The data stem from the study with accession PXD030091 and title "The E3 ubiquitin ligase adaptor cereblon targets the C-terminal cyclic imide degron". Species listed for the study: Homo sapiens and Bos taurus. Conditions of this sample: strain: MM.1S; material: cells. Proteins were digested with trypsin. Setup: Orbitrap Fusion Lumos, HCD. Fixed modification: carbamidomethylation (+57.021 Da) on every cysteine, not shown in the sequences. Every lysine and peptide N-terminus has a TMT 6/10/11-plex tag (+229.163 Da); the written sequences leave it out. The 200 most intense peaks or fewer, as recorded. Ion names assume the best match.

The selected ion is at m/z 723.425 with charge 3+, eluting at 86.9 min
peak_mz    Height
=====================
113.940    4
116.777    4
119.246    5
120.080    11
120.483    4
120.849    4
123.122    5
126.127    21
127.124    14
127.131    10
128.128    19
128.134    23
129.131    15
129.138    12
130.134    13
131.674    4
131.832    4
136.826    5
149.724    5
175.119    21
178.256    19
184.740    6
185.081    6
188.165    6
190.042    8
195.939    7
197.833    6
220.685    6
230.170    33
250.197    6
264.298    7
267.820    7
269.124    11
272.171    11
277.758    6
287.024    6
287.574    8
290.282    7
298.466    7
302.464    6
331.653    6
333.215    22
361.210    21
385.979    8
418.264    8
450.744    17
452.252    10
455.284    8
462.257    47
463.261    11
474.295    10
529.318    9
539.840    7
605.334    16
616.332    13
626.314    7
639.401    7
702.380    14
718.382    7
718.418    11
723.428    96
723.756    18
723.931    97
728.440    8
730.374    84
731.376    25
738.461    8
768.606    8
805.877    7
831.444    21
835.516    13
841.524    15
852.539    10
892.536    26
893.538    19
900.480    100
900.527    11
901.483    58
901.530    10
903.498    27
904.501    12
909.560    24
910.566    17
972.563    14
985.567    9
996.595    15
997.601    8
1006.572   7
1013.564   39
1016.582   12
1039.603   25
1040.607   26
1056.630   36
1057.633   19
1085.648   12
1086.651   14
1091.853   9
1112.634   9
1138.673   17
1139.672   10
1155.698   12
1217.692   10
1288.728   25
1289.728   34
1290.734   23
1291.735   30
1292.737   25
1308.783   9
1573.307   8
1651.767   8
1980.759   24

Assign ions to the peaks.
175.12 -> y1 +R, 272.17 -> y2 +P, 852.54 -> y7, 909.56 -> y8 +G, 455.28 -> y8(2+), 1056.63 -> y9 +F, 1155.70 -> y10 +V, 361.21 -> b1 +M, 462.26 -> b2 +T, 616.33 -> b4 +PG, 730.37 -> b5 +N, 900.48 -> b7 +LG, 1013.56 -> b8 +I, 1112.63 -> b9 +V, 738.46 -> y6-NH3, 835.52 -> y7-NH3, 418.26 -> y7-NH3(2+), 892.54 -> y8-NH3, 1039.60 -> y9-NH3, 1138.67 -> y10-NH3, 1308.78 -> y12-NH3, 333.22 -> a1, 702.38 -> a5, 985.57 -> a8, 723.43 -> p(3+), 269.12 -> int PGN, 120.08 -> immonium F, 230.17 -> intact tag, 126.13 -> reporter, 127.12 -> reporter, 127.13 -> reporter, 128.13 -> reporter, 128.13 -> reporter, 129.13 -> reporter, 129.14 -> reporter, 130.13 -> reporter, 463.26 -> b2 isotope, 723.76 -> p(3+) isotope, 731.38 -> b5 isotope, 893.54 -> y8-NH3 isotope, 901.48 -> b7 isotope, 910.57 -> y8 isotope, 1040.61 -> y9-NH3 isotope, 1057.63 -> y9 isotope, 1139.67 -> y10-NH3 isotope

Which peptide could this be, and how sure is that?
- MTPGNLGIVFGPTLLRPR - 99%

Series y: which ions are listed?
y1, y2, y7, y8, y9 and y10.

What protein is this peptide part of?
Rho GTPase-activating protein 45 (ARHGAP45, Q92619, Homo sapiens), residues 925 to 942 (not unique: other genes encoding it, 1).